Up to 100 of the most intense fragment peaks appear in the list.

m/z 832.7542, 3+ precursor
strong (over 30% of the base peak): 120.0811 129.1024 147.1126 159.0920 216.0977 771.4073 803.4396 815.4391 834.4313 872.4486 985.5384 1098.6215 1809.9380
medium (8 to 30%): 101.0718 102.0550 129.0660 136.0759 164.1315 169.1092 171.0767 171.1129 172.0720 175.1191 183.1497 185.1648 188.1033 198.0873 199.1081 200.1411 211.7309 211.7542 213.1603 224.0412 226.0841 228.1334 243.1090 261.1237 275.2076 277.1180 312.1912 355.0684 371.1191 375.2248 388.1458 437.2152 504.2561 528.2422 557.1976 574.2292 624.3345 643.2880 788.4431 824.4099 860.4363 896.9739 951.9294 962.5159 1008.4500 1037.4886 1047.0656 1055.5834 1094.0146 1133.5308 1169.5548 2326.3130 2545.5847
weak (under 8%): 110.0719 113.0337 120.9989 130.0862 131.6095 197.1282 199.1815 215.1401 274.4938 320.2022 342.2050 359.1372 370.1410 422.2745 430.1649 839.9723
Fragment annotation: imm(Q) at 101.0718 | imm(F) at 120.0811 | y1-H2O at 129.1024 | y1-NH3 at 130.0862 | y1 at 147.1126 | imm(W) at 159.0920 | a2 at 188.1033 | b2-H2O at 198.0873 | b2 at 216.0977 | y2 at 275.2076 | internal GDW at 359.1372 | b4-H2O at 370.1410 | b4-NH3 at 371.1191 | b4 at 388.1458 | y3 at 422.2745 | b5-NH3 at 557.1976 | b5 at 574.2292 | y5 at 624.3345 | y6 at 771.4073 | y7 at 872.4486 | y15-NH3++ at 896.9739 | y8 at 985.5384 | y9 at 1098.6215 | y15 at 1809.9380
Candidate peptides:
  TNGDWINQNQNLLITFSDFKK (confidence 0.99)
Molecular formula: C112H170N30O35
Calculated monoisotopic mass: 2495.2445 Da
Precursor error: -1.5 ppm
Neutral mass: 2495.241 Da

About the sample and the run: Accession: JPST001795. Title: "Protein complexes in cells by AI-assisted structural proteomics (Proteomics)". The analysed material came from Bacillus subtilis subsp. subtilis str. 168. Sample conditions: strain: 168. The sample was digested using trypsin. The measurements were made on Q Exactive.